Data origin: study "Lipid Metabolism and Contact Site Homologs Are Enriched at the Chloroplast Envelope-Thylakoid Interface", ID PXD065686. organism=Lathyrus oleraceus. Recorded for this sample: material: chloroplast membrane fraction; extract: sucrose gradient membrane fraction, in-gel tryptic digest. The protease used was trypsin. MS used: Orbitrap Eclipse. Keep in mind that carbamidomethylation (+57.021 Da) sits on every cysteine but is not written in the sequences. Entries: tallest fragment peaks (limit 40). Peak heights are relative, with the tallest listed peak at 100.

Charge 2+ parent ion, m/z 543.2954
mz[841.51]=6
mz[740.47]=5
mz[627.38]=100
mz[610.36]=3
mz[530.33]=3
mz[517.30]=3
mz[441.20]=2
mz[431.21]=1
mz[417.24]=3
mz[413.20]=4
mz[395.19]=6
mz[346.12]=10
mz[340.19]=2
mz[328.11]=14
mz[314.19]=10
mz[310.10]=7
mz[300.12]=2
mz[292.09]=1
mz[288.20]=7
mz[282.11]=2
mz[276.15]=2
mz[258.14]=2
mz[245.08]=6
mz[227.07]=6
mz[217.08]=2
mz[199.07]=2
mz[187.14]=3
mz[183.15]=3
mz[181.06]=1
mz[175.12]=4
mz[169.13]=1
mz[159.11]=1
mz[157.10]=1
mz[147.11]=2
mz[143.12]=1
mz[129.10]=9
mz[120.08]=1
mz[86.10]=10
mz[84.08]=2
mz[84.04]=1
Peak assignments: 84.04 is E-H2O immonium, 86.10 is L/I immonium, 175.12 is y_1+, 217.08 is a_2+, 227.07 is b_2-H2O+, 245.08 is b_2+, 288.20 is y_2+, 314.19 is y_5++, 328.11 is b_3-H2O+, 340.19 is internal PIE, 346.12 is b_3+, 417.24 is y_3+, 441.20 is b_4-H2O+, 530.33 is y_4+, 610.36 is y_5-NH3+, 627.38 is y_5+, 740.47 is y_6+, 841.51 is y_7+
ID: EDTIPIELR
Chance of being right: 99%
Mass error: -0.2 ppm
Protein match: 3-hydroxyacyl-[acyl-carrier-protein] dehydratase (KIW84_072486, A0A9D4VLV9)
Order not fixed by the main ion series: E1-D2